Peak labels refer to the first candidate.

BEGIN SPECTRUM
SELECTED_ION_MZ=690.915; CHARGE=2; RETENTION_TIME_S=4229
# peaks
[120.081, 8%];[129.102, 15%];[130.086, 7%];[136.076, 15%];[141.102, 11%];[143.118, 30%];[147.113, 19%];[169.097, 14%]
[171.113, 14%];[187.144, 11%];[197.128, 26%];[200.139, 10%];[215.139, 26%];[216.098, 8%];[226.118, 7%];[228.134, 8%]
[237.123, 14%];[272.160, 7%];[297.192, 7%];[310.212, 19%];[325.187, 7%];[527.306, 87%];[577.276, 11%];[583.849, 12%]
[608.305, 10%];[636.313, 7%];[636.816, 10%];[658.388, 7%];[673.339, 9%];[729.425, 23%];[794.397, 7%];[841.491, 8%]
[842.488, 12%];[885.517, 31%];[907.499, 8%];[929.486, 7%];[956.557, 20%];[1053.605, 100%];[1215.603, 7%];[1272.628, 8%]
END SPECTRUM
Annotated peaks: y11+ 1053.605, y11++ 527.306, y9+ 885.517, VA-CO internal 143.118, b2-H2O+ 197.128, b2+ 215.139, y7+ 729.425, y10+ 956.557, b3-H2O+ 310.212, y1+ 147.113, y1-H2O+ 129.102, VA internal 171.113, PA internal 169.097, y12++ 583.849, a2+ 187.144, PA-CO internal 141.102, QV-CO internal 200.139, QV internal 228.134, PAGV internal 325.187, PAG internal 226.118, y6+ 658.388, y1-NH3+ 130.086
Possible peptides:
  ITIPAGVANGQVIK - 0.99
Modified residues: none; Cleavages seen: 7 of 13; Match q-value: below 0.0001; Observed mass: 1379.815 Da

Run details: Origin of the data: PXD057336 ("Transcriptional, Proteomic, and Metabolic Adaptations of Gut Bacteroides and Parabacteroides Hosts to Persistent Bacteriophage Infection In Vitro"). Proteins were cut into peptides with trypsin. Peptides were fragmented with HCD and the spectra were recorded on Orbitrap Exploris 480.